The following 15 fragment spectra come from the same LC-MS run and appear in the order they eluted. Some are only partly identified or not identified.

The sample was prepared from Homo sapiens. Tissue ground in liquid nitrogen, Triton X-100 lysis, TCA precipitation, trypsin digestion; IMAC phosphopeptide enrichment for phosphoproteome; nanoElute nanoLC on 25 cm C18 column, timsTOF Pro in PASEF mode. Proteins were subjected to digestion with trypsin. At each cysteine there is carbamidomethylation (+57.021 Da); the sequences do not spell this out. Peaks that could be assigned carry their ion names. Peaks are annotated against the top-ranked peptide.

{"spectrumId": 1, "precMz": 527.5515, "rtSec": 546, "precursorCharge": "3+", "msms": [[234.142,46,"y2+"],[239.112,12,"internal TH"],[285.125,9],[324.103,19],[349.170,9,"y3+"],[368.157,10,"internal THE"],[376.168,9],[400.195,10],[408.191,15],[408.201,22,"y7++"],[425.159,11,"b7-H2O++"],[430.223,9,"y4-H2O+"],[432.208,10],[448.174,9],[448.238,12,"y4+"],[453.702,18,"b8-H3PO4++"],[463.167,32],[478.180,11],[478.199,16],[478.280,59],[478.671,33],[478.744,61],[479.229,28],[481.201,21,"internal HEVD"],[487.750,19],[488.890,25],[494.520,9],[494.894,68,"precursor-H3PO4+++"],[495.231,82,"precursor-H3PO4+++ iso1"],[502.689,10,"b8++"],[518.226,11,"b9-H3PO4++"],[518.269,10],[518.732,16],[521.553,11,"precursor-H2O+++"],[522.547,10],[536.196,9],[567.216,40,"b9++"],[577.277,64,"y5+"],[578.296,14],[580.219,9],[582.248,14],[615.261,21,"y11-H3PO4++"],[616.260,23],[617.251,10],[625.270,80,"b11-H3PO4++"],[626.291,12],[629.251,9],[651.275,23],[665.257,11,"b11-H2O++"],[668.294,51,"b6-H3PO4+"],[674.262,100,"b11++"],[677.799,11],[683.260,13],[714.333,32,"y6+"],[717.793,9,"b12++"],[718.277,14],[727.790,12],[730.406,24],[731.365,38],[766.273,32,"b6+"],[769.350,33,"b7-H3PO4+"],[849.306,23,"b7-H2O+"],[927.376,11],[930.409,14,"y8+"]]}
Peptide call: RPS[+79.9663]TEDTHEVDSK (toss-up); or RPST[+79.9663]EDTHEVDSK (long shot)
Too few site-determining ions to place the modification firmly.

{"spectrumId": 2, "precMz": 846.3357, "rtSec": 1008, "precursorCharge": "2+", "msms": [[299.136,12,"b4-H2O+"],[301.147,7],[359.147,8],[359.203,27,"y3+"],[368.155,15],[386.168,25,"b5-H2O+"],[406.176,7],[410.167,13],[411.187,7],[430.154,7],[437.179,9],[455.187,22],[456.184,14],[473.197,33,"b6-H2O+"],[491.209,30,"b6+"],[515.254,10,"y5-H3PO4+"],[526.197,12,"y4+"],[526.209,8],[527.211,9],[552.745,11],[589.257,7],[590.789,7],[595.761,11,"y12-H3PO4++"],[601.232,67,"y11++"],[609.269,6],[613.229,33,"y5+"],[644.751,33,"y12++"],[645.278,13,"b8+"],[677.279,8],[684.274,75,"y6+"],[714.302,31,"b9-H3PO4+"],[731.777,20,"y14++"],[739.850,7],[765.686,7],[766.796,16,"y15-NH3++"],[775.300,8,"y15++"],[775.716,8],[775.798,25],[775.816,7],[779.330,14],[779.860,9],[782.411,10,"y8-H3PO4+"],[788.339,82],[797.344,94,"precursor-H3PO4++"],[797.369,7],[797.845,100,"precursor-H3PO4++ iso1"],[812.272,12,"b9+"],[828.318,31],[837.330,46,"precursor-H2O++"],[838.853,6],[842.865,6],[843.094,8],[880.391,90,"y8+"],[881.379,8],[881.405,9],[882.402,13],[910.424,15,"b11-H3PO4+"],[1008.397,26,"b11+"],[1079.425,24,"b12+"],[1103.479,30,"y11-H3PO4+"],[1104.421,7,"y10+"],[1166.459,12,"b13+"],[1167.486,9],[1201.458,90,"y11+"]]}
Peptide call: AASSSSPGS[+79.9663]PVASS[+79.9663]PSR (very likely); or AASSSSPGS[+79.9663]PVASSPS[+79.9663]R (long shot)
Too few site-determining ions to place the modification firmly.
Monoisotopic mass: 1690.6601 Da
Share of listed intensity explained: 71%

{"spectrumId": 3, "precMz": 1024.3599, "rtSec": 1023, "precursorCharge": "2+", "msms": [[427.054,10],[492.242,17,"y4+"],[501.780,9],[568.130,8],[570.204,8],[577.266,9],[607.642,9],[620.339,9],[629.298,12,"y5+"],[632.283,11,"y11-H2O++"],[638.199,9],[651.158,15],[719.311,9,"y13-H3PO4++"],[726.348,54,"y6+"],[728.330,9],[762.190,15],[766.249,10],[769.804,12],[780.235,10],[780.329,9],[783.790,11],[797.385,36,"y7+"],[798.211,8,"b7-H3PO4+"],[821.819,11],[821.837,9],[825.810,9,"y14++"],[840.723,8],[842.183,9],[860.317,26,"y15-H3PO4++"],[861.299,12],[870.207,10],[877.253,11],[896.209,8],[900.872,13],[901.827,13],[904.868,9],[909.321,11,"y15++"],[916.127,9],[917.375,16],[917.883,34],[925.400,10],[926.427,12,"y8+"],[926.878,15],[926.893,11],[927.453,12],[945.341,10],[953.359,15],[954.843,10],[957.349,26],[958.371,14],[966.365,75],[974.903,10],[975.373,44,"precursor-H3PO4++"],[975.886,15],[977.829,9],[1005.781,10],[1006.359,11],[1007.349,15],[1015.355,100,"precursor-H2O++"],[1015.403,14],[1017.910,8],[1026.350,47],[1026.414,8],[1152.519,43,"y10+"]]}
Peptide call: ETS[+79.9663]DSS[+79.9663]EPEEAPHTTDR (toss-up); or ETS[+79.9663]DS[+79.9663]SEPEEAPHTTDR (toss-up)
Too few site-determining ions to place the modification firmly.

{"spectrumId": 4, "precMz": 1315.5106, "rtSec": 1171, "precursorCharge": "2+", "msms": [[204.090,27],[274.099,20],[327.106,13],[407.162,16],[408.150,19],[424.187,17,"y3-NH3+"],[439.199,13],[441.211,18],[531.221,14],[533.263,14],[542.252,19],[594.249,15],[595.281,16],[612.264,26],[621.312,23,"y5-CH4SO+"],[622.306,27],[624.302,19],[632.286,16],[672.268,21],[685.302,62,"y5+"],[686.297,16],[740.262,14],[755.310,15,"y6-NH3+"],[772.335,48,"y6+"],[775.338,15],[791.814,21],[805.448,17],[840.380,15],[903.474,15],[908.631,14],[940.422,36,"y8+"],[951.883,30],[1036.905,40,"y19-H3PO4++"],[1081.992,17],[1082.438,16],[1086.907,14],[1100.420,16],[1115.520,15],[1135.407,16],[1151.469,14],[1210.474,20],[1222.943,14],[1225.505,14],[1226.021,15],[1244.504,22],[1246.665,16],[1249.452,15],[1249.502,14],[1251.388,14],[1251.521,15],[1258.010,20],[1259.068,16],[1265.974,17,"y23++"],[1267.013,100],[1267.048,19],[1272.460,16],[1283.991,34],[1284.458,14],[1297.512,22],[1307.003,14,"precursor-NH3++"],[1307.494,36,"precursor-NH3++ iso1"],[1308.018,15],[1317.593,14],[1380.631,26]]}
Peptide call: VSTGDTSPCGTEEDSS[+79.9663]PASPM[+15.9949]HER (long shot); or VSTGDTS[+79.9663]PCGTEEDSSPASPM[+15.9949]HER (long shot); or VSTGDT[+79.9663]SPCGTEEDSSPASPM[+15.9949]HER (long shot)
Too few site-determining ions to place the modification firmly.

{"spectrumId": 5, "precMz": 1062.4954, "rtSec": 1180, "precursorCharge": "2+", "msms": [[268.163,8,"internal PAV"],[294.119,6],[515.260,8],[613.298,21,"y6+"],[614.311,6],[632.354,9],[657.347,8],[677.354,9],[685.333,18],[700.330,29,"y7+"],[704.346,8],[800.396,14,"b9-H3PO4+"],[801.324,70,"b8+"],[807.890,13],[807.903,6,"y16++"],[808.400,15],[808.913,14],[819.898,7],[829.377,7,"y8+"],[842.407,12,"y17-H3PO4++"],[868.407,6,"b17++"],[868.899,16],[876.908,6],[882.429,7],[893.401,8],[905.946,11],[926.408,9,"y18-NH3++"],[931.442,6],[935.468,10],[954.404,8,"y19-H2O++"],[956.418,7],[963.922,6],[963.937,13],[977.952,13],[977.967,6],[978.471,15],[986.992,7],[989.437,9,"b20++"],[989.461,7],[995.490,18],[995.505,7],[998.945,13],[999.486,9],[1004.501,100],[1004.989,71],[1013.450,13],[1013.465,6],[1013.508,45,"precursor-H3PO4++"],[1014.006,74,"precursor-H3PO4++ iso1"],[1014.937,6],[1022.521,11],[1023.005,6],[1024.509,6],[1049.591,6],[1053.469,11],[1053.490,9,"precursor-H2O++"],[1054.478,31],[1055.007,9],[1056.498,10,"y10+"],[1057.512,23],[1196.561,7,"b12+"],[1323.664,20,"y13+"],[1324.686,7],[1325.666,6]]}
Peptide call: VVGSS[+79.9663]PGHPAVQVESHSGGQK (very likely); or VVGS[+79.9663]SPGHPAVQVESHSGGQK (long shot)
Too few site-determining ions to place the modification firmly.
Monoisotopic mass: 2122.9797 Da
Share of listed intensity explained: 37%

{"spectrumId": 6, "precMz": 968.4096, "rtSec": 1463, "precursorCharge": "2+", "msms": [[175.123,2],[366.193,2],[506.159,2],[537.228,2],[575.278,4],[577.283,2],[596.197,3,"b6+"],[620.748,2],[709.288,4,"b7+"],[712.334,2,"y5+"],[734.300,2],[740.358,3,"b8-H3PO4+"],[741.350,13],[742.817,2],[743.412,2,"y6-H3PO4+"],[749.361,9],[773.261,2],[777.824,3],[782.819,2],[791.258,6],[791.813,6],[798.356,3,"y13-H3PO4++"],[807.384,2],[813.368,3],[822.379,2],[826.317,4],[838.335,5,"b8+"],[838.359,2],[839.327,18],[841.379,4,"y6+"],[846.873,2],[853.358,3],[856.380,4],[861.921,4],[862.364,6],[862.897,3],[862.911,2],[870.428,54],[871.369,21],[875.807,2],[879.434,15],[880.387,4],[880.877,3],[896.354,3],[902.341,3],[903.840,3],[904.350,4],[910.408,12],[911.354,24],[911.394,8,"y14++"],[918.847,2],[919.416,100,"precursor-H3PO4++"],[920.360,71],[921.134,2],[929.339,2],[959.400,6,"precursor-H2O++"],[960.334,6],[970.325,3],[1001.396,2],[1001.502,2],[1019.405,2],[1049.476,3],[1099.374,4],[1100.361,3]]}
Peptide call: GGKS[+79.9663]GELEQEEERLS[+79.9663]K (very likely)
Monoisotopic mass: 1934.8024 Da
Share of listed intensity explained: 28%

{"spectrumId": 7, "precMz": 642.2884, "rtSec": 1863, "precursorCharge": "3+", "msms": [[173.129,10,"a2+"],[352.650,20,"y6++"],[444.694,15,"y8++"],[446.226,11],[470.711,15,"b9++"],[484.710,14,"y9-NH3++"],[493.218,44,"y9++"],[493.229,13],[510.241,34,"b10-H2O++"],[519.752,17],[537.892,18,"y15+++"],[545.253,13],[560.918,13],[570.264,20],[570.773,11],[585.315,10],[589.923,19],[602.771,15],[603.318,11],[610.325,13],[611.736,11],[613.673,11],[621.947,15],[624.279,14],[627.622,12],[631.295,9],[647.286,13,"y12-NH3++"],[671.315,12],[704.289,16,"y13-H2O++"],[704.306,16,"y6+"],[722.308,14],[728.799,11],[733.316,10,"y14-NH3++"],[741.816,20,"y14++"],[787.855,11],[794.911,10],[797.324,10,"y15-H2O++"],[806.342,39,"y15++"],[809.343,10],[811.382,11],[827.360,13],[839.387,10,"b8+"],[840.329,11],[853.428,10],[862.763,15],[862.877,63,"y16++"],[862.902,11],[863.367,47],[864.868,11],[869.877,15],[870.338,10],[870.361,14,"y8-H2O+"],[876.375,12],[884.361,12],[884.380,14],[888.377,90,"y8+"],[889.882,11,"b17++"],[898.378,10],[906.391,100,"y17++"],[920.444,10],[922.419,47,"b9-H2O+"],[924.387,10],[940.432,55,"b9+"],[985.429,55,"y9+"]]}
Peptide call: LSLEGDHSTPPSAY[+79.9663]GSVK (near certain)
Monoisotopic mass: 1923.8615 Da
Share of listed intensity explained: 58%

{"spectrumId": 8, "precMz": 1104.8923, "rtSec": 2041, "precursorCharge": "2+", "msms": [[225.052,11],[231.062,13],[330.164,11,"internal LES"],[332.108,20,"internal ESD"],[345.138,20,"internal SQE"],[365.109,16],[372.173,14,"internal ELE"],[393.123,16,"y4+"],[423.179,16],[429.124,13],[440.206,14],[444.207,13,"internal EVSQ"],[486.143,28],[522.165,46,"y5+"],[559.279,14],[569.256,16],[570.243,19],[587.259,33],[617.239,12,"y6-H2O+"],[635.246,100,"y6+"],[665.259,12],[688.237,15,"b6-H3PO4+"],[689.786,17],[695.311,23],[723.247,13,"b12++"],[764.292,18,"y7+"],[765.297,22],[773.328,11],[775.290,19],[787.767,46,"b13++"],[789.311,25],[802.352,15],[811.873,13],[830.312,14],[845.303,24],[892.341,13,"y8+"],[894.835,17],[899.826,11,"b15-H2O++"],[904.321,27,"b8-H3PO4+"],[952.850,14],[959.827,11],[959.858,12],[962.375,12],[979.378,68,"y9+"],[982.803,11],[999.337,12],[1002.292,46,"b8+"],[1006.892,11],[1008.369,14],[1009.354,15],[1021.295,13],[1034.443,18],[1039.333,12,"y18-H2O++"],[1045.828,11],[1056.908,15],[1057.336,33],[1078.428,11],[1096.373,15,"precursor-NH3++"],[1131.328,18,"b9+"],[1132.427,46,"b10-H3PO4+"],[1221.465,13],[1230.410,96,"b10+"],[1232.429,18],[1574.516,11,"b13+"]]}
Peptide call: IHSNS[+79.9663]S[+79.9663]SEEVSQELESDDG (long shot); or IHS[+79.9663]NSS[+79.9663]SEEVSQELESDDG (long shot); or IHS[+79.9663]NS[+79.9663]SSEEVSQELESDDG (long shot); or IHS[+79.9663]NSSS[+79.9663]EEVSQELESDDG (long shot)
Too few site-determining ions to place the modification firmly.

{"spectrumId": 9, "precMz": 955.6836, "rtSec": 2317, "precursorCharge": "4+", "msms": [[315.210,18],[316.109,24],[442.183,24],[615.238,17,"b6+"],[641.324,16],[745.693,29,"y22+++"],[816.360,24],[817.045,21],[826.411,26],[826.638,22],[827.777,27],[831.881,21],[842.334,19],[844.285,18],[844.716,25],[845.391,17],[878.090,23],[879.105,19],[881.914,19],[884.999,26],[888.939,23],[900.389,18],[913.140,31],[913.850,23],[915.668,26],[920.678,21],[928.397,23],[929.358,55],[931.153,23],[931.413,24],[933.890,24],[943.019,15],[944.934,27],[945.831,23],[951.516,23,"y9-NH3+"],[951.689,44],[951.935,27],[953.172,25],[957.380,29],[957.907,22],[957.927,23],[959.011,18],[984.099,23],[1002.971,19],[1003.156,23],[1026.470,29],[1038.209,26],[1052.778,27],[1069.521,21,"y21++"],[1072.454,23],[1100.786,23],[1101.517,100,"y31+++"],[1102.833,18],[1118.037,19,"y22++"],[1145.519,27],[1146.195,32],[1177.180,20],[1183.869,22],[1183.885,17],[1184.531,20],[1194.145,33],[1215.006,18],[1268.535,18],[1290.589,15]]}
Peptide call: AAEDMPEAEQDLERPPTPAGGRPDS[+79.9663]PGLQAPAGQQR (toss-up); or AAEDMPEAEQDLERPPT[+79.9663]PAGGRPDSPGLQAPAGQQR (long shot)
Too few site-determining ions to place the modification firmly.

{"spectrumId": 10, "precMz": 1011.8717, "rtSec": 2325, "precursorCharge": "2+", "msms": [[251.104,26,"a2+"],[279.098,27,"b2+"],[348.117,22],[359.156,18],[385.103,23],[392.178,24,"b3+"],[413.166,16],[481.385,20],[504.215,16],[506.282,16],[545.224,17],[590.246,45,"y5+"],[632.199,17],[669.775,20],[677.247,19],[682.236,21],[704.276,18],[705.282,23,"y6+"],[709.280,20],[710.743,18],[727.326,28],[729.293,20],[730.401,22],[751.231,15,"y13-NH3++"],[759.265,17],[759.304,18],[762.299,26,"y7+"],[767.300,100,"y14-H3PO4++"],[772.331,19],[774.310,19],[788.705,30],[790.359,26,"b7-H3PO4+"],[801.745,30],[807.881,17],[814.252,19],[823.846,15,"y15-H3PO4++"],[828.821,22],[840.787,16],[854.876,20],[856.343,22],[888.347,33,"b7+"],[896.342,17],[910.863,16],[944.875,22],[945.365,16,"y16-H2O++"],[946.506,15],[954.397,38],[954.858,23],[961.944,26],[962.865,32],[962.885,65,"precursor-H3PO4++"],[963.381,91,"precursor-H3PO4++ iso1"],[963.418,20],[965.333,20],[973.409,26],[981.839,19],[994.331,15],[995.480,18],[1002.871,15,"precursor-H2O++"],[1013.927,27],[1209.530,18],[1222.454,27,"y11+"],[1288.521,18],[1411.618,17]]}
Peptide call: DYLLS[+79.9663]ESEDEGDNDGER (very likely)
Monoisotopic mass: 2021.7375 Da
Share of listed intensity explained: 37%

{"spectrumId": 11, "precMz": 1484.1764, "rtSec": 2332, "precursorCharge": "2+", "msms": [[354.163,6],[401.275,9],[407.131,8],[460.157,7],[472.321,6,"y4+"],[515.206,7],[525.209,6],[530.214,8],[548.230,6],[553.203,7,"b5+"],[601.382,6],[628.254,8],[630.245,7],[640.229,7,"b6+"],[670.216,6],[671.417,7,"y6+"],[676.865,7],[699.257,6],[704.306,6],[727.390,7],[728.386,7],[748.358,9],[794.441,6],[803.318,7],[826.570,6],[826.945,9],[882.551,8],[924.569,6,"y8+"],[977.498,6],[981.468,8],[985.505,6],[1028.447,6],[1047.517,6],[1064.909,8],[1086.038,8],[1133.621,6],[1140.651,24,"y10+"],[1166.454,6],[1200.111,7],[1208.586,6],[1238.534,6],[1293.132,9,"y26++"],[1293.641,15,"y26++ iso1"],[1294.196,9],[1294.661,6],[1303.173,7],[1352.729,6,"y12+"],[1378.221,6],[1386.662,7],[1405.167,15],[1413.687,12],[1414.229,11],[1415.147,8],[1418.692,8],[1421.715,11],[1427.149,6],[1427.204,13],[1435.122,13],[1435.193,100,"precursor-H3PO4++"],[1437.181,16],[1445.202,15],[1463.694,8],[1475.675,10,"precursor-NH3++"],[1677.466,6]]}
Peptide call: TNS[+79.9663]GISSASGGSTEPTTPDSERPAQALLR (toss-up); or T[+79.9663]NSGISSASGGSTEPTTPDSERPAQALLR (long shot)
Too few site-determining ions to place the modification firmly.

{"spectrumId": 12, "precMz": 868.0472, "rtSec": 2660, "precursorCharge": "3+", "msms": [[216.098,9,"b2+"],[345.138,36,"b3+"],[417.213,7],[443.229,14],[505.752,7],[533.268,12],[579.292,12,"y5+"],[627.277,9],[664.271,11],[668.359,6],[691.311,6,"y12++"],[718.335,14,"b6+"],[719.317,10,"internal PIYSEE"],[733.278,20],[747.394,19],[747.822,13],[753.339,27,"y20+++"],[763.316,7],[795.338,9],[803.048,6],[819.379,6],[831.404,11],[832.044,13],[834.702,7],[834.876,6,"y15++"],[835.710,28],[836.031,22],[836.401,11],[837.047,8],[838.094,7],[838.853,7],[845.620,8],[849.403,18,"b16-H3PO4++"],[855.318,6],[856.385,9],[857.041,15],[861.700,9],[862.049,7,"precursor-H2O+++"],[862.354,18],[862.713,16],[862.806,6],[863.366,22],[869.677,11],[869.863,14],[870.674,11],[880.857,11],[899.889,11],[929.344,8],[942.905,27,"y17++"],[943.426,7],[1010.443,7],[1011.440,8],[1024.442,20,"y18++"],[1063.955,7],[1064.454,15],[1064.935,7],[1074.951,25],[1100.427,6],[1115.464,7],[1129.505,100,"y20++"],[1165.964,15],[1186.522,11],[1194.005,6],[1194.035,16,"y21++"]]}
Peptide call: SQEPIYSEEASGPRS[+79.9663]PLDMVSSR (very likely)
Monoisotopic mass: 2601.1418 Da
Share of listed intensity explained: 36%

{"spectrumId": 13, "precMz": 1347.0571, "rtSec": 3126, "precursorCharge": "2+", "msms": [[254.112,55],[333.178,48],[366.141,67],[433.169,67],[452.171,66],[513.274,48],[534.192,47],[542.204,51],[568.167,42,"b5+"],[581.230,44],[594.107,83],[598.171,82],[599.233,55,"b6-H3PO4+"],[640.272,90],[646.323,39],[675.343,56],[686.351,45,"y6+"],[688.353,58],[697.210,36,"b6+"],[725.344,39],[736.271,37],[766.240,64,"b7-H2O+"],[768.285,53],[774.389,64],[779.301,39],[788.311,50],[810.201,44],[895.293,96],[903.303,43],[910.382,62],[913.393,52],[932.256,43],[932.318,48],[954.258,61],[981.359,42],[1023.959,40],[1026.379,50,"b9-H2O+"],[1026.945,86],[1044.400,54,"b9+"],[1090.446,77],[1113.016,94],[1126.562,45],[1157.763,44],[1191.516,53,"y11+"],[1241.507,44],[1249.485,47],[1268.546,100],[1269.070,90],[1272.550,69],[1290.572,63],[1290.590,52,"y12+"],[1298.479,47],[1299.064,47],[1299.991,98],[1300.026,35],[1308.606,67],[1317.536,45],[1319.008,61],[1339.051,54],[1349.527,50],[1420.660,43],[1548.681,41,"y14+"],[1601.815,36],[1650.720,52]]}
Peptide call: ESSS[+79.9663]PESFITEEVDESSSPQQGTR (toss-up); or ESS[+79.9663]SPESFITEEVDESSSPQQGTR (long shot); or ES[+79.9663]SSPESFITEEVDESSSPQQGTR (long shot); or ESSSPES[+79.9663]FITEEVDESSSPQQGTR (long shot)
Too few site-determining ions to place the modification firmly.

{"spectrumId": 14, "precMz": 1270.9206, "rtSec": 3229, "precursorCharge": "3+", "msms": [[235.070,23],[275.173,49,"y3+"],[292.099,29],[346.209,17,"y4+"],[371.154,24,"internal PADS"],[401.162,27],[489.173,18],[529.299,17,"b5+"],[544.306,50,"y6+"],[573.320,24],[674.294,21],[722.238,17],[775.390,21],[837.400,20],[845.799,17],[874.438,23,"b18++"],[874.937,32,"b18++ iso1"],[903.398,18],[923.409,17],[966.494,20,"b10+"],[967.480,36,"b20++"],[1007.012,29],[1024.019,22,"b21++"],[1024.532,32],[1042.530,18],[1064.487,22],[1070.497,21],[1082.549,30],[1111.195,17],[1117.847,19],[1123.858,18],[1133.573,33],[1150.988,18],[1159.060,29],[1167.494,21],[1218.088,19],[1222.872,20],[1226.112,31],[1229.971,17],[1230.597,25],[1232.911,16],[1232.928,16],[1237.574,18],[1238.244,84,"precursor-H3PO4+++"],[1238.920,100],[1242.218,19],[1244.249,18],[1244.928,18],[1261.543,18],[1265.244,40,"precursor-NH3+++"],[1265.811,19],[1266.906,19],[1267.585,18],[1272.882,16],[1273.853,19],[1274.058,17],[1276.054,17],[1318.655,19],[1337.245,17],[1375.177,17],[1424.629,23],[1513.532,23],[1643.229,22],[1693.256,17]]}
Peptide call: KEGITGPPADSSKPIGPDDAIDALSSDFTCGS[+79.9663]PTAAGK (toss-up); or KEGITGPPADSSKPIGPDDAIDALSSDFT[+79.9663]CGSPTAAGK (long shot)
Too few site-determining ions to place the modification firmly.

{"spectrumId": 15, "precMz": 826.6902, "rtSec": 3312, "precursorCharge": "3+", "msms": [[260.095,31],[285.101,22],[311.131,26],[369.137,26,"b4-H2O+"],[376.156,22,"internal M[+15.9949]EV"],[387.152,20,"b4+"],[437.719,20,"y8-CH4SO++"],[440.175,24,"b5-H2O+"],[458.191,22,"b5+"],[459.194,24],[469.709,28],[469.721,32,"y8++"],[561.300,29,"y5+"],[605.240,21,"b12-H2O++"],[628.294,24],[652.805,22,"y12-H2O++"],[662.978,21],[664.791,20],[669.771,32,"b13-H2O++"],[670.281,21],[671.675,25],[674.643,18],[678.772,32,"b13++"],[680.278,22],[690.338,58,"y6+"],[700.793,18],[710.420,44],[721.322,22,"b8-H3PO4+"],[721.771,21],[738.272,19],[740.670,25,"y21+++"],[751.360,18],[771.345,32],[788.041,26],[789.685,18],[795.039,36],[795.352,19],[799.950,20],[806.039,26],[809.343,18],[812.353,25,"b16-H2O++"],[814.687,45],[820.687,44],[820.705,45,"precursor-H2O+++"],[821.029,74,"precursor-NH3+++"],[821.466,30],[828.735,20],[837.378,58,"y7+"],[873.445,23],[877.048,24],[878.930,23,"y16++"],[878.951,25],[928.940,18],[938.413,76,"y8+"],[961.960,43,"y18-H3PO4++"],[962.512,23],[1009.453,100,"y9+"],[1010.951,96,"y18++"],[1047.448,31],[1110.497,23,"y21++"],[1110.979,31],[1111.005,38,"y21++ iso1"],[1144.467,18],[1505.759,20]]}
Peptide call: EEGAAPS[+79.9663]PTHVAELATM[+15.9949]EVESAR (near certain)
Monoisotopic mass: 2477.0781 Da
Share of listed intensity explained: 52%